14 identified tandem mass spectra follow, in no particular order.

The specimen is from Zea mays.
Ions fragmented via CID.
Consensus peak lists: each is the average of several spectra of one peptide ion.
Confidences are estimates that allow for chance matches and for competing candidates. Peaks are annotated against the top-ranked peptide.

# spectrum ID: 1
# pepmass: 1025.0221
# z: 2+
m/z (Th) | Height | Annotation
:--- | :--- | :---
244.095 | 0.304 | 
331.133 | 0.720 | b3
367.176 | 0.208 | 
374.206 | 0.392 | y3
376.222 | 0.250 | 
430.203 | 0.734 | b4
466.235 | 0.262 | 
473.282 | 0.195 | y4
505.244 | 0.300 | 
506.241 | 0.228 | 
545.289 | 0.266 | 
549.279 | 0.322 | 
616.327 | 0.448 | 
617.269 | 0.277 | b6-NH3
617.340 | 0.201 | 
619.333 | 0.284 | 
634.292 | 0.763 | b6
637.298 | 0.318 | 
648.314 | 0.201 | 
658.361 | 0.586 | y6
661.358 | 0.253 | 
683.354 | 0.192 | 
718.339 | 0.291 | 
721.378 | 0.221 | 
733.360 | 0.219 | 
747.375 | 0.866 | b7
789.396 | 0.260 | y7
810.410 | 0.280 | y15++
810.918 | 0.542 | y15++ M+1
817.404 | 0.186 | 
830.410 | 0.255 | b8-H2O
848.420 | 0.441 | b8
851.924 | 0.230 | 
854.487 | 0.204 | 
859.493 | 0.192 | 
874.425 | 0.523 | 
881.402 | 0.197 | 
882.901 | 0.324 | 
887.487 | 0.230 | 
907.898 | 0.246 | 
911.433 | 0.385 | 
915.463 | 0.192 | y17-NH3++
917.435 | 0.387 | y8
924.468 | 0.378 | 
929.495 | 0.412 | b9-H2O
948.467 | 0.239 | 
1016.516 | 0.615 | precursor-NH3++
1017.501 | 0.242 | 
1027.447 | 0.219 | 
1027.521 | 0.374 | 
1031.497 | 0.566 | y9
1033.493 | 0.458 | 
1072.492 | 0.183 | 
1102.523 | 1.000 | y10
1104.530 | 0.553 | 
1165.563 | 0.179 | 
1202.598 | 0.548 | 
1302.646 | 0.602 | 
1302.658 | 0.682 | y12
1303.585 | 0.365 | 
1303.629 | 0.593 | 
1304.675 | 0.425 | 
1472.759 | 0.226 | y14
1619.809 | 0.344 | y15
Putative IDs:
1. MAQVFGITVANQMANVQAR (confident, 99%)

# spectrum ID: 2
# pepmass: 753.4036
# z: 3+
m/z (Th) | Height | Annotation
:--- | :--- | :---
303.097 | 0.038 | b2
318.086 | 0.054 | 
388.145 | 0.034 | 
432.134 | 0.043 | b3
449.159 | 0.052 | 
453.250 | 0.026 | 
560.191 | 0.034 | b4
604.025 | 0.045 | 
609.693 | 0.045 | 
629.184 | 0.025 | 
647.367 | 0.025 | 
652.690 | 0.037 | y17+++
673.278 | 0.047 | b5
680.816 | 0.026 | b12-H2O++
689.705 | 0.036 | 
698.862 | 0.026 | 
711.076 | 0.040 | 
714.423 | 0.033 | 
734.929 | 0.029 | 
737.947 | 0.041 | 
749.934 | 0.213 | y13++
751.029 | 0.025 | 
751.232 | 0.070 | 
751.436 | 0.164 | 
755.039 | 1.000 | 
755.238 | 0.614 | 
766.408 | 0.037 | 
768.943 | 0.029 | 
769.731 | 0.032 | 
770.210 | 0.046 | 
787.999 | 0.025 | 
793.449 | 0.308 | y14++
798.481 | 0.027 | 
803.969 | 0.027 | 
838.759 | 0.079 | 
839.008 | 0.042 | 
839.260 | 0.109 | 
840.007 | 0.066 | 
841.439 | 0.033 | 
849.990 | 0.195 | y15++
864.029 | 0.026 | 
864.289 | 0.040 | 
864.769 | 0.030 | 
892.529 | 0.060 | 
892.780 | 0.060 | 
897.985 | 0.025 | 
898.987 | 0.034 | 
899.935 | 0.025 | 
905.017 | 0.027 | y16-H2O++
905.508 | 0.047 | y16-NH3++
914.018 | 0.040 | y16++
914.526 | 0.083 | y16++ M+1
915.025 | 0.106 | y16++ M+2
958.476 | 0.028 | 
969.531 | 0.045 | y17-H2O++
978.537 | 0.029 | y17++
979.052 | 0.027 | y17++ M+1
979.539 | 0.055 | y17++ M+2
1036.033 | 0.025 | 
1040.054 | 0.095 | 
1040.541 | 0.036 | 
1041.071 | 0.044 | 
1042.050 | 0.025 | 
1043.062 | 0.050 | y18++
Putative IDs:
1. [Acetyl]-MEEQLSPLAVTHLLQHTLR (fairly confident, 90%)

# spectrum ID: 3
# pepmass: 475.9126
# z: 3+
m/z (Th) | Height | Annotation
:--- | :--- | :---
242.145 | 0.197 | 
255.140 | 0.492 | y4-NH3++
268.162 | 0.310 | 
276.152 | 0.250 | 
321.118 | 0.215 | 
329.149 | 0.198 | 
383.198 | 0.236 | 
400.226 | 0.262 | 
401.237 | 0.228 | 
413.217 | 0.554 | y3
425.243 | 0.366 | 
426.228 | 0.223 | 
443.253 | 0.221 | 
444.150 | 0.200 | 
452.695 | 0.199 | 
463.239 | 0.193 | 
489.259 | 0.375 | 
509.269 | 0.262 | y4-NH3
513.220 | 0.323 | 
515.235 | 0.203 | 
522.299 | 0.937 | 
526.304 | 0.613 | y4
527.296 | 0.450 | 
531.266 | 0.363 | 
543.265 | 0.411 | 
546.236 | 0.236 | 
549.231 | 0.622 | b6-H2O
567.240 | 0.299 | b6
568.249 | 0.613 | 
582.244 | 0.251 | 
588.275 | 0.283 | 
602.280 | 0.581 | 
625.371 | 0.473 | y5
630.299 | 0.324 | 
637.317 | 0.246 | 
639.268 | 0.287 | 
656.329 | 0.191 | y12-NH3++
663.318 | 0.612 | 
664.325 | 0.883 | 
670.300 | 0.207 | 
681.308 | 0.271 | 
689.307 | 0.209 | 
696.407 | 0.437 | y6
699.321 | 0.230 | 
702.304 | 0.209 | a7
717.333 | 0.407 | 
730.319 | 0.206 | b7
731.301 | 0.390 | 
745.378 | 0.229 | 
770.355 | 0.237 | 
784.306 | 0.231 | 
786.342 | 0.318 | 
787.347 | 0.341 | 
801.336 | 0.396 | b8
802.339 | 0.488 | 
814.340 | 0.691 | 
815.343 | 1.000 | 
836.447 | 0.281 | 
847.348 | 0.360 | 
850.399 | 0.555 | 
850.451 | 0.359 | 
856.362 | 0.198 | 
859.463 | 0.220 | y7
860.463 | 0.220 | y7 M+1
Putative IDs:
1. PHSGSTYAVLTHR (fairly confident, 90%)

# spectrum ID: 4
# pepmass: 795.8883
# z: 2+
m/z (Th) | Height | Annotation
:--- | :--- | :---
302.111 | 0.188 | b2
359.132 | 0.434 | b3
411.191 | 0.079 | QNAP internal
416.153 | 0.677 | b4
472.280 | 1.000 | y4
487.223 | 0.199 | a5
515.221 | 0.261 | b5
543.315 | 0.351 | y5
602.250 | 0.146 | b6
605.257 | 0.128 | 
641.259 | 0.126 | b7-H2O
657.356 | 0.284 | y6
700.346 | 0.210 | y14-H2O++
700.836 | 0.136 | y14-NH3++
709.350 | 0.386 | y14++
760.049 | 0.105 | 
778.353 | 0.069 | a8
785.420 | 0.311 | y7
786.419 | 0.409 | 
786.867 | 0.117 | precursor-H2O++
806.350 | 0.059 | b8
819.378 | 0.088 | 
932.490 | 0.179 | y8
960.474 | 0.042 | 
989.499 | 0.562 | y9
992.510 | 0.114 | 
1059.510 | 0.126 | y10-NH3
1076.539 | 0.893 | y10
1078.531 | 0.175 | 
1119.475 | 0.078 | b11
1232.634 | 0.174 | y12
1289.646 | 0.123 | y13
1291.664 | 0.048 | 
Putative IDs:
1. [Acetyl]-MQGGVSGFQNAPVTR (confident, 99%)

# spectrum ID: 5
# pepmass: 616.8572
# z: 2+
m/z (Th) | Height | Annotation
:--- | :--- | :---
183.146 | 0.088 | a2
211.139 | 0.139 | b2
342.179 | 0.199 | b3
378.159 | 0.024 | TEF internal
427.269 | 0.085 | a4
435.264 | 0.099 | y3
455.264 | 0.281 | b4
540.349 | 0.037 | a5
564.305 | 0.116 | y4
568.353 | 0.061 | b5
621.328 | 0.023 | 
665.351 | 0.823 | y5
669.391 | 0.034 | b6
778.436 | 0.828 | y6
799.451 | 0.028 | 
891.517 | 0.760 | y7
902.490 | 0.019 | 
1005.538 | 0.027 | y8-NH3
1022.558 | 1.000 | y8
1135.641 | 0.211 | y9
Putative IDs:
1. PLMLITEFLR (confident, 99%)

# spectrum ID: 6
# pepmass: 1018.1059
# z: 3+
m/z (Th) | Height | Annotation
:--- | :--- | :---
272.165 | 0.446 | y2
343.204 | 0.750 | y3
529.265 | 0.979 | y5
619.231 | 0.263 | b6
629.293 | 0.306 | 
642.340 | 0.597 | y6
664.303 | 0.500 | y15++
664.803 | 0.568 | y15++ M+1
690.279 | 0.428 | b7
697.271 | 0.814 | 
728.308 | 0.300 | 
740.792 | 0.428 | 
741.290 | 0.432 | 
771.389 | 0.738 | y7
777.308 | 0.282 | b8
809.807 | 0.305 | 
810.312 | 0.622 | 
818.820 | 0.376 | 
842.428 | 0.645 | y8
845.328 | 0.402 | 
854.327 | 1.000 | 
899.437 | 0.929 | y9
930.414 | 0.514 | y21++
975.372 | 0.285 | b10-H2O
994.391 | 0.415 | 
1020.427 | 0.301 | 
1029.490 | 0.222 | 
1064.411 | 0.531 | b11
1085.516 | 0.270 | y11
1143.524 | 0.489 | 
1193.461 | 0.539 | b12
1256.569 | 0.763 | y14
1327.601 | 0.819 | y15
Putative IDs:
1. LNSSC[Carbamidomethyl]GASSEAEAESSSAAGGGGEGAELADAPR (fairly confident, 90%)

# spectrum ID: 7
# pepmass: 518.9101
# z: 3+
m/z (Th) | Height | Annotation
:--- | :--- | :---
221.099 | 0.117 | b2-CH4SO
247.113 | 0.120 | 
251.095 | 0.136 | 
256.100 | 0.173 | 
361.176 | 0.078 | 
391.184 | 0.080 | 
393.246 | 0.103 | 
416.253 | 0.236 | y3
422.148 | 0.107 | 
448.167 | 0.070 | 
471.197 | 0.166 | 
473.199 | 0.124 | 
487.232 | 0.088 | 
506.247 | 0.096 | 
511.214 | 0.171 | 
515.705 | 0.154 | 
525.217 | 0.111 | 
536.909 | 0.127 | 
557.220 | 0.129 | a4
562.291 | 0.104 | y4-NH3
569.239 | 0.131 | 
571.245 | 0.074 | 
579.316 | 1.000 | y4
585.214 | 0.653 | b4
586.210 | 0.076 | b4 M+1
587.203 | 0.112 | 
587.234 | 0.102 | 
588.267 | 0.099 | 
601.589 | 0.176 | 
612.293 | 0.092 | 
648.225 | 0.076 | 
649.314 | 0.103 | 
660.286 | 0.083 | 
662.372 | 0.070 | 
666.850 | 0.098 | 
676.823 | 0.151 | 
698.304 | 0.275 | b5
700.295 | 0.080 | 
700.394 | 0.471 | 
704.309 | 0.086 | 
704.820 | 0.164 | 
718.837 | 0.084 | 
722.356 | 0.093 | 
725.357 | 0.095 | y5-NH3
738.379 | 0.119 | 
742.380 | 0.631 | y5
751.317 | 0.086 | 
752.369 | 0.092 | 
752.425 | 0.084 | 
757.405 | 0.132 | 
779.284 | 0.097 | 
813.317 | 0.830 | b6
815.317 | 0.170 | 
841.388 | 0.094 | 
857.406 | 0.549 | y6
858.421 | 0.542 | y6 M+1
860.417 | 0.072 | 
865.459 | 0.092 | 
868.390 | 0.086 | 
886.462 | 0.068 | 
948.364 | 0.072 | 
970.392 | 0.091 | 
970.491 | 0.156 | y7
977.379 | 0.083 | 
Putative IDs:
1. M[Oxidation]HNWLDYYQLR (fairly confident, 90%)
2. MHNW[Oxidation]LDYYQLR (doubtful, 5%)
The doubt is over which residue is modified.

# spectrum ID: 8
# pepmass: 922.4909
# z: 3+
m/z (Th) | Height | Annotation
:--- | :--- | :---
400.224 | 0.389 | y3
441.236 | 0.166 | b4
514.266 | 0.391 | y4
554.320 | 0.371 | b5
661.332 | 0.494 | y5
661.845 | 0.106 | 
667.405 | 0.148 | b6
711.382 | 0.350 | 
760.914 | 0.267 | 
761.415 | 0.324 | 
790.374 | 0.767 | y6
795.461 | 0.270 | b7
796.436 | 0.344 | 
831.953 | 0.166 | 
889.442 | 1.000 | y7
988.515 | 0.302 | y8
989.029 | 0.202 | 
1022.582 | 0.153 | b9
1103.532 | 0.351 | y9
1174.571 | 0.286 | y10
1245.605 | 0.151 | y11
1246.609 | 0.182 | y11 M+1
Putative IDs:
1. NVLNILQNLQGDVVAADVVEFNPQR (confident, 99%)

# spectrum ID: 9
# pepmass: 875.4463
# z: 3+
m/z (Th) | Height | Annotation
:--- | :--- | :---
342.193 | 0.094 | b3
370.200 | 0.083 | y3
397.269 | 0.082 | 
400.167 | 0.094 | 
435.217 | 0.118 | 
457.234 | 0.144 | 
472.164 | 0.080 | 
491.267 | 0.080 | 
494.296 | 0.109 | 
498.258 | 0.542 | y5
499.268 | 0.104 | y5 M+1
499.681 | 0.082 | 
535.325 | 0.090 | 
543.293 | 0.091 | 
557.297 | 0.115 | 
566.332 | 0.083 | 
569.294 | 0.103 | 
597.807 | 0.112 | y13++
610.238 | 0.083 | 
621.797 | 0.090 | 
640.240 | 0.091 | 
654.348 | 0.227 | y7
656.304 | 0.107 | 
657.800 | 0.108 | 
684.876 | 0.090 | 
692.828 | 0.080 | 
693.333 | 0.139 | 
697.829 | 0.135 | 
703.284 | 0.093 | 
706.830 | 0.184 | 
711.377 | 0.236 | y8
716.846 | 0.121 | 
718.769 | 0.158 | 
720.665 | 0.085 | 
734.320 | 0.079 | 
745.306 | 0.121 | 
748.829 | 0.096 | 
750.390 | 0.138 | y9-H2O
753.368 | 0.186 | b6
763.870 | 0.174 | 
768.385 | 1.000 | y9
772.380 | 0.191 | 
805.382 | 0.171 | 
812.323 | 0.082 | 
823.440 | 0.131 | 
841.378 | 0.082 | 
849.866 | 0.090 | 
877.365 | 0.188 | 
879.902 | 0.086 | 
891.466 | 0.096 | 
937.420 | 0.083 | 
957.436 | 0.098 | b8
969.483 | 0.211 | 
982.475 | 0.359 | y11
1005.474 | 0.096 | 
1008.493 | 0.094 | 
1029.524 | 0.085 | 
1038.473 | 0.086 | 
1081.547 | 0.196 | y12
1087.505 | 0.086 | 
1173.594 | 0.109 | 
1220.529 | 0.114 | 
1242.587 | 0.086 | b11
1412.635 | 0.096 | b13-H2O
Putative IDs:
1. LLDFYTGFEGVSTLVDVGGGVGATLH (fairly confident, 90%)

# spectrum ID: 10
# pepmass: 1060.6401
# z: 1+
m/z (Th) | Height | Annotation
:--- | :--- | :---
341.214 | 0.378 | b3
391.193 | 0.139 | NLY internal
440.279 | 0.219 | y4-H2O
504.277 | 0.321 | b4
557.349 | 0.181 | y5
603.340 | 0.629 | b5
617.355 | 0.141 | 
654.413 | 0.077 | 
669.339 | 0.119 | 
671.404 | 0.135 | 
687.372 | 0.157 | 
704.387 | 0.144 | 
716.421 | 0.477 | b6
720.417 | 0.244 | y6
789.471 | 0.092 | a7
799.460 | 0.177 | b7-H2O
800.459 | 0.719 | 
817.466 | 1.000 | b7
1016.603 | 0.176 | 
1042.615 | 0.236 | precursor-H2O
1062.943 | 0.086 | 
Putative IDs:
1. LNLYVLTPK (confident, 99%)

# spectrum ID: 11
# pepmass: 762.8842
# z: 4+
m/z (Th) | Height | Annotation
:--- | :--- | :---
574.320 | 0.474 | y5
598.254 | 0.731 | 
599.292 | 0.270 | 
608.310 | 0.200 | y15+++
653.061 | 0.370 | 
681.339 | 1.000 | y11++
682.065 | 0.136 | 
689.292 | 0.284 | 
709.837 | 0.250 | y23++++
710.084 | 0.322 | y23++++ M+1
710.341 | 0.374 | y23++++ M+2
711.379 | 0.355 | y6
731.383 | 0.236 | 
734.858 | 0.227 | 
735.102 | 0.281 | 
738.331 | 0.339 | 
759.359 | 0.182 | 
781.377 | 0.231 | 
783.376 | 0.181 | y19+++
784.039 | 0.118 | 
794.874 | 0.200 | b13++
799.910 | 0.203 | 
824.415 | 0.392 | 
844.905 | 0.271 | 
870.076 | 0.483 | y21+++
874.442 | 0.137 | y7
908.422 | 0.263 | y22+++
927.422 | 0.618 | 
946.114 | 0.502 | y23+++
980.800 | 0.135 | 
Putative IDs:
1. LVLDPYHMQEPQHVPLNYYHQVATR (fairly confident, 90%)

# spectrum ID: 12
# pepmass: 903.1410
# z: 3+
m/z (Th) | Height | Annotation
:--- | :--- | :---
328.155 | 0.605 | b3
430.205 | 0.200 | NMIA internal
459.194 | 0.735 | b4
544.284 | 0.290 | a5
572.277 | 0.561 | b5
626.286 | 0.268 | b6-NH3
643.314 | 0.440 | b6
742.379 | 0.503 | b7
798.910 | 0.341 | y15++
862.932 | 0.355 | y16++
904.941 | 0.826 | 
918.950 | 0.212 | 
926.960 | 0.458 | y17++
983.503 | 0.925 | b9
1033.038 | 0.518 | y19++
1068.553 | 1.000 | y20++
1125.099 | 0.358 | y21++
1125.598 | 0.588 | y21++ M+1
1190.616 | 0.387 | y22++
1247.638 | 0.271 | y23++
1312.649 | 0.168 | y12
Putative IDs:
1. NVNMIAVIQQGQVVETGTHDELIAK (fairly confident, 90%)

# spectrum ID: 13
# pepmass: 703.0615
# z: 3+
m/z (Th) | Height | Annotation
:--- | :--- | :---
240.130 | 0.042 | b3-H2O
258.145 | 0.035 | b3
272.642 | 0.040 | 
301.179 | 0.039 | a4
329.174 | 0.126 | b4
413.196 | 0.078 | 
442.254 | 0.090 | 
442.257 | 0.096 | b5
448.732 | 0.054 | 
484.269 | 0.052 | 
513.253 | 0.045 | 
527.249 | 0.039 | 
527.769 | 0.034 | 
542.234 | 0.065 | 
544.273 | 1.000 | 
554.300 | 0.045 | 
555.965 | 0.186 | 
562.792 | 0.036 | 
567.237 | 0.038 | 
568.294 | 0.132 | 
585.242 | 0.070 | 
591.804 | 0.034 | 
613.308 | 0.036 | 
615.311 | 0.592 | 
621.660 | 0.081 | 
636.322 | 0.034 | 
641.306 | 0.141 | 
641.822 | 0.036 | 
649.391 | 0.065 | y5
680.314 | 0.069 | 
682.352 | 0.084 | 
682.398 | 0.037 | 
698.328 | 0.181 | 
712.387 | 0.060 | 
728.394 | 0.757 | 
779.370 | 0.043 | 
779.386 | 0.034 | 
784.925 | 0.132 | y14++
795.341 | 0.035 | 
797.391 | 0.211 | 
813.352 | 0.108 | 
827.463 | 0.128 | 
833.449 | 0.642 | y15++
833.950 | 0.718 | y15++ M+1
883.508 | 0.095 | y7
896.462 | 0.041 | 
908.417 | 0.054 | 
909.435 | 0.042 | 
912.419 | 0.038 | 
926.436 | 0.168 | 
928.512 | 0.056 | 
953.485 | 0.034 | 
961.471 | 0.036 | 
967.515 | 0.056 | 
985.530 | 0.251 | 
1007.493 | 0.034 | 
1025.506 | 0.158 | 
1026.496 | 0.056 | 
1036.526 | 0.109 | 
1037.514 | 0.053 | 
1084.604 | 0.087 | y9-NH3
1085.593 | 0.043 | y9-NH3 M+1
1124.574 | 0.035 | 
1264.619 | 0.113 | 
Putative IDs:
1. LSGALPPGIEAAFPHLTLFR (fairly confident, 90%)

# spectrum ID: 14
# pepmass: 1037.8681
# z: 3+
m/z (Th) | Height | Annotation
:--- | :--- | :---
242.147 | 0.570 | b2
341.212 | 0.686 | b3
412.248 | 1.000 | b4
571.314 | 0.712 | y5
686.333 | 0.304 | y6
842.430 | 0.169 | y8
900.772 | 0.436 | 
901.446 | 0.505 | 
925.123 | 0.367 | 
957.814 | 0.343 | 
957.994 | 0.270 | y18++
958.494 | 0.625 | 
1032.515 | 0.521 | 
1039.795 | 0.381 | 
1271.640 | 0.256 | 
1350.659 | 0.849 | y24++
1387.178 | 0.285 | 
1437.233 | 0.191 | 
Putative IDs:
1. LQVAPFNTYYPQLGEHLAQVGVDPNVNK (fairly confident, 90%)